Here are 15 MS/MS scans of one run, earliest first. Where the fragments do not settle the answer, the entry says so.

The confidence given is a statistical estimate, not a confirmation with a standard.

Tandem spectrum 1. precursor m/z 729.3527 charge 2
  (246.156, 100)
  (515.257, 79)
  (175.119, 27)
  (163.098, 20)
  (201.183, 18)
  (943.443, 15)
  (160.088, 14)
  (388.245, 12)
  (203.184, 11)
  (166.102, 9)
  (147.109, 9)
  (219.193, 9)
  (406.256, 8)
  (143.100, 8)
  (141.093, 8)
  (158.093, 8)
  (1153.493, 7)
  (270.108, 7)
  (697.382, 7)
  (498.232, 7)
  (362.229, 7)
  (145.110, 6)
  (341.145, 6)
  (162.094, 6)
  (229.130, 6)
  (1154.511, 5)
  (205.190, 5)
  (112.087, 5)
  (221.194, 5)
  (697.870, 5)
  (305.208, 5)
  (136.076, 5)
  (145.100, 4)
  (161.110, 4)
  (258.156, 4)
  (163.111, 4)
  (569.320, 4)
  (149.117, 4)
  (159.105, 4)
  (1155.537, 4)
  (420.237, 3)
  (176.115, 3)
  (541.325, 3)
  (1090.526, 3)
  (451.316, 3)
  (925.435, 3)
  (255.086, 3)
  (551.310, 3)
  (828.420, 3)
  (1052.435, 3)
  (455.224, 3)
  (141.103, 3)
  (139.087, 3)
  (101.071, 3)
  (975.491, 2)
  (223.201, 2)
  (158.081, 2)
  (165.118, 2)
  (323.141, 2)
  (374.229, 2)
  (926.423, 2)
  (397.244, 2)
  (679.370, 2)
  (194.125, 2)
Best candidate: [+304.2054]-TYQMDPGN[+0.9840]AR
Match probability: 99%
Lower-ranked matches: -
What each peak is:
mz,ion
175.119,y1
246.156,y2
515.257,y5
1052.435,y9
406.256,b1
569.320,b2
697.382,b3
828.420,b4
943.443,b5
158.093,y1-NH3
229.130,y2-NH3
498.232,y5-NH3
551.310,b2-H2O
679.370,b3-H2O
925.435,b5-H2O
926.423,b5-NH3
541.325,a2
270.108,int DPG
341.145,int PGN[+0.9840]A
101.071,Q immonium
112.087,R-NH3 immonium
136.076,Y immonium

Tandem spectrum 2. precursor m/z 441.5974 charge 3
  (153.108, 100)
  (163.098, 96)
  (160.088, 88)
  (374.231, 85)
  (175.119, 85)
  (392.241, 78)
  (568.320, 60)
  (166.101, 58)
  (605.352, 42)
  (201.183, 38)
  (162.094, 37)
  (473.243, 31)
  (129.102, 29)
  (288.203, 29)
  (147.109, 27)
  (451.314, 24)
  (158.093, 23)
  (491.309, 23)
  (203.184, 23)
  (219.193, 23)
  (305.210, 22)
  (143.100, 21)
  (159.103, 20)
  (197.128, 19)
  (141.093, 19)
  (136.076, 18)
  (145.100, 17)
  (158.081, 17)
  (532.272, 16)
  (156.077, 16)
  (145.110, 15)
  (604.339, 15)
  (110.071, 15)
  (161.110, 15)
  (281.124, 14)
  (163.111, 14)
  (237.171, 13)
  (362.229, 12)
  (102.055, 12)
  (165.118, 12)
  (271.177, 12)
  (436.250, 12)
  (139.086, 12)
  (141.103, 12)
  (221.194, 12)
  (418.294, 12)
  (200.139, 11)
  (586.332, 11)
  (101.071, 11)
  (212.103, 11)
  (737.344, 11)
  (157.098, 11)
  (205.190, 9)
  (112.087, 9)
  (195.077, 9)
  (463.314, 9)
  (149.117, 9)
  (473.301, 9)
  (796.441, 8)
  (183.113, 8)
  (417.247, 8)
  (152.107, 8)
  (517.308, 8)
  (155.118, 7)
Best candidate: [+304.2054]-SVNLSTQLR isolated at M+1
Match probability: 99%
Lower-ranked matches: -
What each peak is:
mz,ion
175.119,y1
288.203,y2
517.308,y4
604.339,y5
392.241,b1
491.309,b2
605.352,b3
158.093,y1-NH3
271.177,y2-NH3
586.332,y5-H2O
473.301,b2-H2O
463.314,a2
101.071,Q immonium
112.087,R-NH3 immonium
305.210,cleaved tag

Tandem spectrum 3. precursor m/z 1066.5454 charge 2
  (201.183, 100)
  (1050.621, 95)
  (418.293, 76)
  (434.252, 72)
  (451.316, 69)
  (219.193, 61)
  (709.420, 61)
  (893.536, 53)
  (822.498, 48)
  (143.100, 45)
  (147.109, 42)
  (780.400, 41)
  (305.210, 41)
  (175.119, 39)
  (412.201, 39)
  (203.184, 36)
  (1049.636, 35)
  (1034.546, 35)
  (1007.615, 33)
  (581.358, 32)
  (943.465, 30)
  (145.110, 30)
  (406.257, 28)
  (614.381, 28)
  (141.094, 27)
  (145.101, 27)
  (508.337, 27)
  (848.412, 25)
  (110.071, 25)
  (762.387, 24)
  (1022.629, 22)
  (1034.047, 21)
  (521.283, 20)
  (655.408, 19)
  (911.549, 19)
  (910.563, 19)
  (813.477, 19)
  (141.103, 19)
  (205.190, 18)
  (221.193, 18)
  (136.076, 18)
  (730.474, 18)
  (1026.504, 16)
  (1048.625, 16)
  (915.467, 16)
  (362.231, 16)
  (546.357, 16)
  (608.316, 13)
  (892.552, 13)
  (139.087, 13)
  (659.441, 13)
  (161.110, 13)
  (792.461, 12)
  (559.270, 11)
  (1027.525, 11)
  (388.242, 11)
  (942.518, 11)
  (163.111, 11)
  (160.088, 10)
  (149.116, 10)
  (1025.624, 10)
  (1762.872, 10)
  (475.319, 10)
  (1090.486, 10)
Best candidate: [+304.2054]-ESSTSYMVEAQYK[+304.2054] isolated at M+1
Match probability: 99%
Lower-ranked matches: -
What each peak is:
mz,ion
451.316,y1
614.381,y2
813.477,y4
942.518,y5
762.387,y10++
434.252,b1
521.283,b2
608.316,b3
1090.486,b7
406.257,a1
136.076,Y immonium
305.210,cleaved tag

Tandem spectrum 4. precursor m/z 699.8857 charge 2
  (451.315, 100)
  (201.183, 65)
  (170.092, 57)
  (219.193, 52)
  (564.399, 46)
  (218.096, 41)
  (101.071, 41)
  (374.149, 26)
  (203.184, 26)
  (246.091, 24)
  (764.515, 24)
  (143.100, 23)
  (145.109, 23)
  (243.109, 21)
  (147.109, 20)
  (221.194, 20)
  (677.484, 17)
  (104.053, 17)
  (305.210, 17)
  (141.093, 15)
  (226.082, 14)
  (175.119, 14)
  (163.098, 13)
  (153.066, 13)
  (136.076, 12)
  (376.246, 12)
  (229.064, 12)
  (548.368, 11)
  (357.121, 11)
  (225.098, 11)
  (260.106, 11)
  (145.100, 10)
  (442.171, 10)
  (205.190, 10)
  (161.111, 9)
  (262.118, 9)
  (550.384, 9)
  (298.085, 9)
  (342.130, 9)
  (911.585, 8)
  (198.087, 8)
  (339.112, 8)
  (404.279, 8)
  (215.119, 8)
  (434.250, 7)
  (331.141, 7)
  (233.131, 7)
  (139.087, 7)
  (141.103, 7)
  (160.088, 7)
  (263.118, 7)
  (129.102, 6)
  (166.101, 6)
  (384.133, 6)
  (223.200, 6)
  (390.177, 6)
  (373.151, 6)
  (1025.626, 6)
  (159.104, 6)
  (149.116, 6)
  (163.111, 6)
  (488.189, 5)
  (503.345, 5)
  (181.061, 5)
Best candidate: NMQNFSLLK[+304.2054]
Match probability: 99%
Lower-ranked matches: -
What each peak is:
mz,ion
451.315,y1
564.399,y2
677.484,y3
764.515,y4
911.585,y5
1025.626,y6
246.091,b2
374.149,b3
488.189,b4
229.064,b2-NH3
357.121,b3-NH3
218.096,a2
390.177,int QNF
101.071,Q immonium
104.053,M immonium
305.210,cleaved tag

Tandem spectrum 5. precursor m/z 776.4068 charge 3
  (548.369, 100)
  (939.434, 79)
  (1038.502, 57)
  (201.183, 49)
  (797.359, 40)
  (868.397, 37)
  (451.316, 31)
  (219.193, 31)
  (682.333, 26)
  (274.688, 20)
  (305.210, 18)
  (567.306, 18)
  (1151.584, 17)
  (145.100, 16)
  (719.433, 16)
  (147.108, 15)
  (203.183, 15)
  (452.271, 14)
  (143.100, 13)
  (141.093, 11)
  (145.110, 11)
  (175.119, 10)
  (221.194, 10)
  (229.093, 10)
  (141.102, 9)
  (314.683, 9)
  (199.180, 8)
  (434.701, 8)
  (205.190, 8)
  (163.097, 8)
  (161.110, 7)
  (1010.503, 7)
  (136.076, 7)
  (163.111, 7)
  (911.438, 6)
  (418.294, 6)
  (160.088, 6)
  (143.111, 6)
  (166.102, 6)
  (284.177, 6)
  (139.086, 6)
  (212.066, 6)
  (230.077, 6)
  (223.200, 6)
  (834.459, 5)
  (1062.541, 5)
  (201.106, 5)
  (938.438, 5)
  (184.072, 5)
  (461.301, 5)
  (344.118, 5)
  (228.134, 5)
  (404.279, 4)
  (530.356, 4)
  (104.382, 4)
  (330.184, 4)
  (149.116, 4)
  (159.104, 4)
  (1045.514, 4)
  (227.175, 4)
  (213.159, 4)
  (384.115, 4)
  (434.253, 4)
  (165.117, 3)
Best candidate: [+304.2054]-FDDN[+0.9840]AAVIINNDGNPK[+304.2054] isolated at M+1
Match probability: 90%
Lower-ranked matches: -
What each peak is:
mz,ion
451.316,y1
548.369,y2
274.688,y2++
719.433,y4
834.459,y5
1062.541,y7
567.306,b2
682.333,b3
797.359,b4
868.397,b5
939.434,b6
1038.502,b7
1151.584,b8
530.356,y2-H2O
1045.514,y7-NH3
911.438,a6
1010.503,a7
199.180,int II-CO
213.159,int VI
227.175,int II
228.134,int IN
229.093,int NN
230.077,int ND
344.118,int NND
305.210,cleaved tag

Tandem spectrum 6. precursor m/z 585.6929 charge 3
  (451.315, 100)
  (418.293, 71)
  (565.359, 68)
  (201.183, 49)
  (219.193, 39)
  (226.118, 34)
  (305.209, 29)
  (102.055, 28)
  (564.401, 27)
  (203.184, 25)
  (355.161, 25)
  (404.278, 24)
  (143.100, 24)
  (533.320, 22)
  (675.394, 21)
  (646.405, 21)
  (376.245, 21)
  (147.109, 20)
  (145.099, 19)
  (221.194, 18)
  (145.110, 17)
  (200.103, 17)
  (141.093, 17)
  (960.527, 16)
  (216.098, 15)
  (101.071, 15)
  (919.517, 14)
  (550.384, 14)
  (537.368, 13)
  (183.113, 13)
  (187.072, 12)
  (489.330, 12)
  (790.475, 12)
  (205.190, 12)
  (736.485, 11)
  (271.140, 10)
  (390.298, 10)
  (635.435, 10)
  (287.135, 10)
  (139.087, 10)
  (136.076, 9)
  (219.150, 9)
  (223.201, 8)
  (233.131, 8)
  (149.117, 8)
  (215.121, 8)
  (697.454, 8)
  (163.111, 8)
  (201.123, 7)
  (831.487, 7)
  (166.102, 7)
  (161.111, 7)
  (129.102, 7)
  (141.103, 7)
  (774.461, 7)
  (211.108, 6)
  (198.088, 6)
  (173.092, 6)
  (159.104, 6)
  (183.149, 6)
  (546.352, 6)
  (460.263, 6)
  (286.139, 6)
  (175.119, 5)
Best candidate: [+304.2054]-IFPQEVTALK[+304.2054] isolated at M+1
Match probability: 99%
Lower-ranked matches: -
What each peak is:
mz,ion
451.315,y1
564.401,y2
635.435,y3
736.485,y4
418.293,b1
565.359,b2
790.475,b4
919.517,b5
390.298,a1
537.368,a2
355.161,int PQE
101.071,Q immonium
102.055,E immonium
305.209,cleaved tag

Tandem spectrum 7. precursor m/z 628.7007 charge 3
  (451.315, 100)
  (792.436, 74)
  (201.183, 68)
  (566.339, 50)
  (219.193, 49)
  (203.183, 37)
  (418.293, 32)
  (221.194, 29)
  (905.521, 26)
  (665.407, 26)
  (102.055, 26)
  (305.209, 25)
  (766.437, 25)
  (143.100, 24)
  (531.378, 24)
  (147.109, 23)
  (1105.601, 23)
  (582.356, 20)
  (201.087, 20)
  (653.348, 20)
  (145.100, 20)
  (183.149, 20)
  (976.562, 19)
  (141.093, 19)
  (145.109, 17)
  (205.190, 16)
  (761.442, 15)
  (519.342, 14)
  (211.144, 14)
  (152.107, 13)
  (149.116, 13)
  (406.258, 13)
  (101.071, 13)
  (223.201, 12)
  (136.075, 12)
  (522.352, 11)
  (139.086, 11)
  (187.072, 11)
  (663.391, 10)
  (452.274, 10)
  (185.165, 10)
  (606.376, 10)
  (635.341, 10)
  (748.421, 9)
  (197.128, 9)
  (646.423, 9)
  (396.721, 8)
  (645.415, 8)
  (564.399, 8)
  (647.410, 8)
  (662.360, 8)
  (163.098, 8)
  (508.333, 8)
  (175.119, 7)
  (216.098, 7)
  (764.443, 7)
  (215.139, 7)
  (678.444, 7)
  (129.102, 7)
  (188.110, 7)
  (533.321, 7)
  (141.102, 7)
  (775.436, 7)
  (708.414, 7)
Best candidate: [+304.2054]-TLSADIAELVDK[+304.2054] isolated at M+1
Match probability: 99%
Lower-ranked matches: -
What each peak is:
mz,ion
451.315,y1
566.339,y2
665.407,y3
406.258,b1
519.342,b2
606.376,b3
792.436,b5
905.521,b6
976.562,b7
1105.601,b8
647.410,y3-H2O
764.443,a5
102.055,E immonium
305.209,cleaved tag

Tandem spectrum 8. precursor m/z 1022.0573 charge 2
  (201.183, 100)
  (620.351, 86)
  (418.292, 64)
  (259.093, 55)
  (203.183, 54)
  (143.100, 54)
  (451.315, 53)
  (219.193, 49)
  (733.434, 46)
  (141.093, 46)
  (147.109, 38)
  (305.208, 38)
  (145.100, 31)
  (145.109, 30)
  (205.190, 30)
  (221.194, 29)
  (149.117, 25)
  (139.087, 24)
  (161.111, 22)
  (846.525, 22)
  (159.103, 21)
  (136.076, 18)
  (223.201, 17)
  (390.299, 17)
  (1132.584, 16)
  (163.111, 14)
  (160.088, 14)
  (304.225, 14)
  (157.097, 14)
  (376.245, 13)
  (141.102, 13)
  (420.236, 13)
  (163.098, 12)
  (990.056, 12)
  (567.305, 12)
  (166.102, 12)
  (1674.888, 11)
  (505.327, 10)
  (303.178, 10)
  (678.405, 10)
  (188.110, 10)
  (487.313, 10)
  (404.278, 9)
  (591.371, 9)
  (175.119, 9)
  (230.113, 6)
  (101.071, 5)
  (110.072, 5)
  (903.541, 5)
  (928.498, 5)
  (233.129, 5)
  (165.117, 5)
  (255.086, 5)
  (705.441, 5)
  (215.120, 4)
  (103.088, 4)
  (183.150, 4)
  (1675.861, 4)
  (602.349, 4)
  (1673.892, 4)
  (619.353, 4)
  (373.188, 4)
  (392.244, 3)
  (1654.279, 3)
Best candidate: [+304.2054]-LSDLIGFSYSGM[+15.9949]K[+304.2054] isolated at M+1
Match probability: 99%
Lower-ranked matches: -
What each peak is:
mz,ion
451.315,y1
418.292,b1
505.327,b2
620.351,b3
733.434,b4
846.525,b5
903.541,b6
591.371,y3-CH4SO
678.405,y4-CH4SO
928.498,y6-CH4SO
1132.584,y8-CH4SO
487.313,b2-H2O
602.349,b3-H2O
390.299,a1
705.441,a4
136.076,Y immonium
305.208,cleaved tag

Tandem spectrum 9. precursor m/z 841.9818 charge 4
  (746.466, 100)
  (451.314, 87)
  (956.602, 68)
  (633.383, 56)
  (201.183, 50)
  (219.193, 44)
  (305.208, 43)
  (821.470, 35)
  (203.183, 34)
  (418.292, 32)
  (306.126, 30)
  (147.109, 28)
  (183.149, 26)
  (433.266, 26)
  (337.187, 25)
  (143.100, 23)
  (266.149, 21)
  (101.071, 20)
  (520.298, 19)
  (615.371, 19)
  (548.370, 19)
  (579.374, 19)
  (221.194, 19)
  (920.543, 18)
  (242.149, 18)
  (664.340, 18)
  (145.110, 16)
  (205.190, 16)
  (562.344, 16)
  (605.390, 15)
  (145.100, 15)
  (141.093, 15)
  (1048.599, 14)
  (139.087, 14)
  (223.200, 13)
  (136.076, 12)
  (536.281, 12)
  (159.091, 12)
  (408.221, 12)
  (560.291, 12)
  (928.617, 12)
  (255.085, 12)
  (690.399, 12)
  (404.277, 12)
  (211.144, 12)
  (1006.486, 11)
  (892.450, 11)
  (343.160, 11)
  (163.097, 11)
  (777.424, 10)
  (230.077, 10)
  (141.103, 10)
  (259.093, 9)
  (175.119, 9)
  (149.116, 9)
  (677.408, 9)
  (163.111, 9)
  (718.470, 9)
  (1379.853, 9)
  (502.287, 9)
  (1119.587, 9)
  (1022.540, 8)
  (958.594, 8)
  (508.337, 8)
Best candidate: [+304.2054]-QSLIPLPPAAAQQIDNIQIQVNQQK[+304.2054] isolated at M+1
Match probability: 55%
Lower-ranked matches: [+304.2054]-QSLIPLPPAAAQQIDN[+0.9840]IQIQVNQQK[+304.2054] (confidence 20%); [+304.2054]-QSLIPLPPAAAQ[+0.9840]QIDNIQIQVNQQK[+304.2054] (confidence 5%); [+304.2054]-QSLIPLPPAAAQQ[+0.9840]IDNIQIQVNQQK[+304.2054] (confidence 5%)
A deamidated peptide is hard to tell from a heavier isotope of the unmodified one.
What each peak is, taking the likeliest candidate:
mz,ion
451.314,y1
579.374,y2
821.470,y4
920.543,y5
1048.599,y6
433.266,b1
520.298,b2
633.383,b3
746.466,b4
956.602,b6
562.344,y2-NH3
690.399,y3-NH3
502.287,b2-H2O
615.371,b3-H2O
605.390,a3
718.470,a4
266.149,int PPA
337.187,int PPAA
343.160,int IDN
408.221,int PPAAA
536.281,int PPAAAQ
101.071,Q immonium
305.208,cleaved tag

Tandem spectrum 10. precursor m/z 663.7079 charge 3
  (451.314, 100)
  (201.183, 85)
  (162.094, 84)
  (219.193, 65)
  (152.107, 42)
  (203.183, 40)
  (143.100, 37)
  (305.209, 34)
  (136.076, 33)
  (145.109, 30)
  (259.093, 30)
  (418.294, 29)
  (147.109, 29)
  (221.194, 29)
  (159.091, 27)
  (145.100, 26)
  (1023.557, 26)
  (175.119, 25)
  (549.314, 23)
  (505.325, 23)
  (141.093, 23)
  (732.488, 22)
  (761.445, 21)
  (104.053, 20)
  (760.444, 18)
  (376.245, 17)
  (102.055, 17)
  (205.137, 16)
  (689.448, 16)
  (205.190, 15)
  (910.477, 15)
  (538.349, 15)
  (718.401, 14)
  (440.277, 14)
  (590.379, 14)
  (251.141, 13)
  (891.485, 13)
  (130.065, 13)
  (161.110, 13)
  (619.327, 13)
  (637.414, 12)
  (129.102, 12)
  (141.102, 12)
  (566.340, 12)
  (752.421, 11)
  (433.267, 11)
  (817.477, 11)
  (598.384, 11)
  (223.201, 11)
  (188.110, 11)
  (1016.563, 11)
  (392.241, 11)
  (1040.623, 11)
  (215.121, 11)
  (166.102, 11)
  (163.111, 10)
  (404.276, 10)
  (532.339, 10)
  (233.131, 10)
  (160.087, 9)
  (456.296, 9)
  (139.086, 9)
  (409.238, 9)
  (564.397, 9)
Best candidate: [+304.2054]-QVVEMMETVVSK[+304.2054] isolated at M+1
Match probability: 99%
Lower-ranked matches: -
What each peak is:
mz,ion
451.314,y1
538.349,y2
637.414,y3
549.314,y7++
433.267,b1
532.339,b2
760.444,b4
891.485,b5
102.055,E immonium
104.053,M immonium
305.209,cleaved tag
761.445,b4 13C

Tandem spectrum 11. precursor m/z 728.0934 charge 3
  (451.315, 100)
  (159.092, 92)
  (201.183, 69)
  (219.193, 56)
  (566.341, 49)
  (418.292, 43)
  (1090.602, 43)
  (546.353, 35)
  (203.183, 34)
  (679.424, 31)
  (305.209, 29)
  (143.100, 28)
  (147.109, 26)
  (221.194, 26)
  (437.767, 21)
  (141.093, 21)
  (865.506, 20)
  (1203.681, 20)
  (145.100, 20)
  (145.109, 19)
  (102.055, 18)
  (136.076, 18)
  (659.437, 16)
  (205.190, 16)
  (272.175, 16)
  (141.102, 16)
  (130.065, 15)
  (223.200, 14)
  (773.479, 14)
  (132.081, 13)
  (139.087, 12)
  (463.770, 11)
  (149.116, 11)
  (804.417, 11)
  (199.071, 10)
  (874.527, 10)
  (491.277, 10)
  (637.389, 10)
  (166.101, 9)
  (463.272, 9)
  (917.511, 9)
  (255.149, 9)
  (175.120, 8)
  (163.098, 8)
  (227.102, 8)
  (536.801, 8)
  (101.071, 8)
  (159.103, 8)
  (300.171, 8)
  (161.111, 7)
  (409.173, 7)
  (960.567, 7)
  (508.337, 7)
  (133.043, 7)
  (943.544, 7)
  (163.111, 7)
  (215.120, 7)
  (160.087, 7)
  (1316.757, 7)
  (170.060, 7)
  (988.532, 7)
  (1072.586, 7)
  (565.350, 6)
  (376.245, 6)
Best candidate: [+304.2054]-LQLNTSELIWLDK[+304.2054] isolated at M+1
Match probability: 99%
Lower-ranked matches: -
What each peak is:
mz,ion
451.315,y1
566.341,y2
679.424,y3
865.506,y4
418.292,b1
546.353,b2
659.437,b3
773.479,b4
874.527,b5
1090.602,b7
1203.681,b8
1316.757,b9
960.567,y5-H2O
943.544,b6-H2O
1072.586,b7-H2O
272.175,int IW-CO
300.171,int IW
101.071,Q immonium
102.055,E immonium
159.092,W immonium
305.209,cleaved tag

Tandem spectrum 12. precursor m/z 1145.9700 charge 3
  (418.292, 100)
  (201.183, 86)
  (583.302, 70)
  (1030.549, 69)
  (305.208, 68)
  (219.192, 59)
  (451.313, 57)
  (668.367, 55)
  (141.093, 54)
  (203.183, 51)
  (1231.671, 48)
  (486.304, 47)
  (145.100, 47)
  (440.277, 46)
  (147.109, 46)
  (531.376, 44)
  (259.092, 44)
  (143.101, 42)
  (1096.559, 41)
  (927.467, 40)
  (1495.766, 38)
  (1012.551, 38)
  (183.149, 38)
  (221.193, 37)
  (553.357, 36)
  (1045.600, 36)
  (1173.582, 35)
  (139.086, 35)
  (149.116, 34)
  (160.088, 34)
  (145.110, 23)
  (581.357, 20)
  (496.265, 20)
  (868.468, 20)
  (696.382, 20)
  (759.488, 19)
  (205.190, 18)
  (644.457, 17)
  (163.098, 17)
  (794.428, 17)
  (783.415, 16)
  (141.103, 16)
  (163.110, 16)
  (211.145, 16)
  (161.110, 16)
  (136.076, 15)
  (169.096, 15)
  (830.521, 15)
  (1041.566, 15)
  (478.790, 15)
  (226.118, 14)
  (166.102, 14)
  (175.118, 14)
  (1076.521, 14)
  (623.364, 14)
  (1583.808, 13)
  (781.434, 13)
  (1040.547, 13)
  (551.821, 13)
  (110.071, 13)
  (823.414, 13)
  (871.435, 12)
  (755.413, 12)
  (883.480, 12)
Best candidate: [+304.2054]-IIIDASGAGEIIGLGPASPIITNYGNHPITR isolated at M+1
Match probability: 80%
Lower-ranked matches: [+304.2054]-IIIDASGAGEIIGLGPASPIITN[+0.9840]YGNHPITR (confidence 5%)
A deamidated peptide is hard to tell from a heavier isotope of the unmodified one.
What each peak is, taking the likeliest candidate:
mz,ion
175.118,y1
486.304,y4
623.364,y5
794.428,y7
1495.766,y13
418.292,b1
531.376,b2
644.457,b3
759.488,b4
830.521,b5
1045.600,b8
1231.671,b10
783.415,y14-NH3++
226.118,int GPA
110.071,H immonium
136.076,Y immonium
305.208,cleaved tag

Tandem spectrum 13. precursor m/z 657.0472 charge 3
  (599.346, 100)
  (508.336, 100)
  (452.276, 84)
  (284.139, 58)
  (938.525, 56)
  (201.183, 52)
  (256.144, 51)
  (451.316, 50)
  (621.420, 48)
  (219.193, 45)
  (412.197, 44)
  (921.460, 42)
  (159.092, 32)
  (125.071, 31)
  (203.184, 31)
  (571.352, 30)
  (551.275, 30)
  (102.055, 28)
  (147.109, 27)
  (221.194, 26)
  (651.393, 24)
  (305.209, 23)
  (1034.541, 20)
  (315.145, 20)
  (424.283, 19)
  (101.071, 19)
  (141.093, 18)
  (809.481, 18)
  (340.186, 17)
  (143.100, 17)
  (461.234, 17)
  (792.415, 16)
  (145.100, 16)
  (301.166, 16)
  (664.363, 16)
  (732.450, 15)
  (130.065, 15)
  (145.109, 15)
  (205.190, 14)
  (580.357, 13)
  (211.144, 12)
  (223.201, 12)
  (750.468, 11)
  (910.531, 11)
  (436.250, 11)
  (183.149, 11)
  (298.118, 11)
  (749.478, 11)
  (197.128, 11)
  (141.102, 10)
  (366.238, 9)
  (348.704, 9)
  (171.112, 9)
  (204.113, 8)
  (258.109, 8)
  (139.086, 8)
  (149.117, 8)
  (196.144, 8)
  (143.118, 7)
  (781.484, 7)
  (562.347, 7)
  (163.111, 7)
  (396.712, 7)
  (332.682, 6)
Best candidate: [+304.2054]-MDLQELLAVAEK[+304.2054] isolated at M+1
Match probability: 99%
Lower-ranked matches: -
What each peak is:
mz,ion
451.316,y1
580.357,y2
651.393,y3
750.468,y4
436.250,b1
551.275,b2
664.363,b3
792.415,b4
921.460,b5
1034.541,b6
562.347,y2-H2O
732.450,y4-H2O
101.071,Q immonium
102.055,E immonium
305.209,cleaved tag

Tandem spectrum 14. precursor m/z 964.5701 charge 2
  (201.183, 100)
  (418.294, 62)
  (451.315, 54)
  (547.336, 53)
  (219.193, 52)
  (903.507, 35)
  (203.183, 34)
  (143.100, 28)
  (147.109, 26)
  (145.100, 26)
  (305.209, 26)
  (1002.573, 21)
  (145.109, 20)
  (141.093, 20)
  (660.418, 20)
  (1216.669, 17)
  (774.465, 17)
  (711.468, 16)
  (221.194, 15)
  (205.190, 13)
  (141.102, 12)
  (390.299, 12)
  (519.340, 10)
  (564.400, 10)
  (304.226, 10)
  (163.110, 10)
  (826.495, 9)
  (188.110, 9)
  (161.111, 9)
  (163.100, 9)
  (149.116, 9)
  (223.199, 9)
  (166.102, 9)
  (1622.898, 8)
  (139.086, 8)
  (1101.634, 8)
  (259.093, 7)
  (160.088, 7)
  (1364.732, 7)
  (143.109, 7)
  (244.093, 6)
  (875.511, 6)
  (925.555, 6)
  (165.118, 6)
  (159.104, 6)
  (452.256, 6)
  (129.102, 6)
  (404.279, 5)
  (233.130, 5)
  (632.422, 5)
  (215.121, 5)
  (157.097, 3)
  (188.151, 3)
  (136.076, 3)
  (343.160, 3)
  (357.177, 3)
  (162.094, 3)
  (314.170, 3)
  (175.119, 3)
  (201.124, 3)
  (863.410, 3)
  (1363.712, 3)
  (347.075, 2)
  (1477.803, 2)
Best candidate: [+304.2054]-LELNEVVDFLK[+304.2054] isolated at M+1
Match probability: 99%
Lower-ranked matches: -
What each peak is:
mz,ion
451.315,y1
564.400,y2
711.468,y3
826.495,y4
925.555,y5
418.294,b1
547.336,b2
660.418,b3
774.465,b4
903.507,b5
1002.573,b6
1101.634,b7
1216.669,b8
390.299,a1
519.340,a2
632.422,a3
875.511,a5
314.170,int VVD
343.160,int NEV
357.177,int ELN
305.209,cleaved tag

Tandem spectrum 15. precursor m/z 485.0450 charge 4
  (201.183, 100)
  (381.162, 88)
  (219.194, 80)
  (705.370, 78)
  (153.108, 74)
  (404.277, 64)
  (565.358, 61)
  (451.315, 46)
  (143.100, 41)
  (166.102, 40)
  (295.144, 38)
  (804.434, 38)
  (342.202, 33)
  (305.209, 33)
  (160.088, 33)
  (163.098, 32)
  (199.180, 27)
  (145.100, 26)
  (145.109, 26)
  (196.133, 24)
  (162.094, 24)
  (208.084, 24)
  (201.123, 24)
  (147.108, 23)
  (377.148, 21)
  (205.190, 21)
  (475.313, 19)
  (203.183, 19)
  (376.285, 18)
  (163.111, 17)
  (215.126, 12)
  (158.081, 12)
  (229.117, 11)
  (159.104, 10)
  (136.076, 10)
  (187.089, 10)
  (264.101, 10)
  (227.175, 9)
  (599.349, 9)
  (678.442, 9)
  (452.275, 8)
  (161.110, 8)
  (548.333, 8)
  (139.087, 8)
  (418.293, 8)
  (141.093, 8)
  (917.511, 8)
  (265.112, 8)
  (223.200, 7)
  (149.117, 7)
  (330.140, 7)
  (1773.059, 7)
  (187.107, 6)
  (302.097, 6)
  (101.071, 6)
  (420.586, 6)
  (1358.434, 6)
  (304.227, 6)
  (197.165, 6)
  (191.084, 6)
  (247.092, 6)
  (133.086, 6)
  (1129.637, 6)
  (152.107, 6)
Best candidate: [+304.2054]-VADDVILDLINK[+304.2054] isolated at M+1
Match probability: 99%
Lower-ranked matches: -
What each peak is:
mz,ion
451.315,y1
565.358,y2
678.442,y3
404.277,b1
475.313,b2
705.370,b4
804.434,b5
917.511,b6
548.333,y2-NH3
376.285,a1
302.097,int ADD
342.202,int ILD
305.209,cleaved tag

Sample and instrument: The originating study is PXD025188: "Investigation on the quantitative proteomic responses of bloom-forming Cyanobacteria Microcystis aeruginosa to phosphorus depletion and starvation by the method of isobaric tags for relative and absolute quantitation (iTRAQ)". The sample is from Microcystis aeruginosa. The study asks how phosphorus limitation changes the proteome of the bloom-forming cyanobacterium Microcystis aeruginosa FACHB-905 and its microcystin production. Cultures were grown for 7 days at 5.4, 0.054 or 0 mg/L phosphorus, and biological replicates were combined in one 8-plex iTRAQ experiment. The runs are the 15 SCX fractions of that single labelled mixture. Experimental condition: strain: FACHB-905; material: cells; medium: BG-11 with varied phosphorus; time: 7 days; mixed conditions: phosphorus 5.4 mg/L (2 replicates), 0.054 mg/L (3 replicates), 0 mg/L (3 replicates); fraction: SCX fraction 5. Cleavage enzyme: trypsin. Acquired on Q Exactive HF with HCD.